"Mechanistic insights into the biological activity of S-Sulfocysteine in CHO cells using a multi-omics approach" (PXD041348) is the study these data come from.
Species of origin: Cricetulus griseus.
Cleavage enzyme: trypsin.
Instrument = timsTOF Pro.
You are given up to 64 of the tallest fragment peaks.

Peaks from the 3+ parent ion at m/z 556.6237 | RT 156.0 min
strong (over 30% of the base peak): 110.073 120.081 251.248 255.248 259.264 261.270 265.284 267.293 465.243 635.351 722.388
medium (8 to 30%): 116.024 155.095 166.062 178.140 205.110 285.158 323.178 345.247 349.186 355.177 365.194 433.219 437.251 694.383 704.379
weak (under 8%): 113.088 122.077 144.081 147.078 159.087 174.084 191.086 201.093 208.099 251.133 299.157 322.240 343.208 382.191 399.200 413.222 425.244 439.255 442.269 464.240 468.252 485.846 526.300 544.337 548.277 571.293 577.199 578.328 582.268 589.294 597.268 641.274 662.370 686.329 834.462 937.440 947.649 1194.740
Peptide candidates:
  [TMTpro]-C[Carbamidomethyl]LGSLFSMLHQA (prob. 98%)
Mods: a TMTpro tag on the N-terminus and carbamidomethylation on C1; Explained intensity: 37%; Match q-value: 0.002; Observed mass: 1666.849 Da; Peptide ends: one end was not made by the enzyme
Annotation:
110.073 → immonium H
120.081 → immonium F
355.177 → y3
382.191 → int. MLH
437.251 → a1
465.243 → b1
468.252 → y4
578.328 → b2
582.268 → y5-NH3
635.351 → b3
686.329 → y6
694.383 → a4
704.379 → b4-H2O
722.388 → b4